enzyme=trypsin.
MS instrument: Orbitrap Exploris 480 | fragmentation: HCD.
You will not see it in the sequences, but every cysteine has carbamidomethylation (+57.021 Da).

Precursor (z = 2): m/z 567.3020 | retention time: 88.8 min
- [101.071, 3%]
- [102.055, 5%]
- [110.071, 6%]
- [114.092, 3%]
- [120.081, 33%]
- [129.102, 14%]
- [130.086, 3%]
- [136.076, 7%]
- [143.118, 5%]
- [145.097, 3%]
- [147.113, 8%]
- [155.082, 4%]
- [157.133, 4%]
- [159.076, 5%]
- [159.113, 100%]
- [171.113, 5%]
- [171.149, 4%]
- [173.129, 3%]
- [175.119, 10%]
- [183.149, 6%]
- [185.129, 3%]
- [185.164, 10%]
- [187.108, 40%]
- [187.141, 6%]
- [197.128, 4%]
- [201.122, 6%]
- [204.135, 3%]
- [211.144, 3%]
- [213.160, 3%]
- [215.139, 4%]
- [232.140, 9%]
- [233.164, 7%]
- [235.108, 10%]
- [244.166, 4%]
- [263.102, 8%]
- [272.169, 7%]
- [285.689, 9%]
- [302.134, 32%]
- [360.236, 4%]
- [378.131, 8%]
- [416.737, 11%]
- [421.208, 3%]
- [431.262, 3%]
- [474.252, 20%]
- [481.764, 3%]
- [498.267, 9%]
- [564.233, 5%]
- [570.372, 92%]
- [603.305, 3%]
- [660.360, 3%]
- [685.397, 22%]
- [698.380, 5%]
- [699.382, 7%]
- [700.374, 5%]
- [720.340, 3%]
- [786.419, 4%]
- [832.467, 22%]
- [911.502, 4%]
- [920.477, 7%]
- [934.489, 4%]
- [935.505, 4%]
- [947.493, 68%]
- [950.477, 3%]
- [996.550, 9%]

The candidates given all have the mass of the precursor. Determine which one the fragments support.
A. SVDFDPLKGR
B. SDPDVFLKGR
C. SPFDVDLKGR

SVDFDPLKGR, listed as A. Match counts for b and y ions: 13 for A, 3 for B and 3 for C.

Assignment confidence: secure, 99%
Fragment annotation:
F immonium	120.081
a2	159.113
y1	175.119
internal PL-CO	183.149
b2	187.108
internal PL	211.144
y2	232.140
internal DF-CO	235.108
internal DF	263.102
y5^2	285.689
b3	302.134
y3	360.236
internal DFD	378.131
y7^2	416.737
y8^2	474.252
b5	564.233
y5	570.372
y6	685.397
y7	832.467
y8	947.493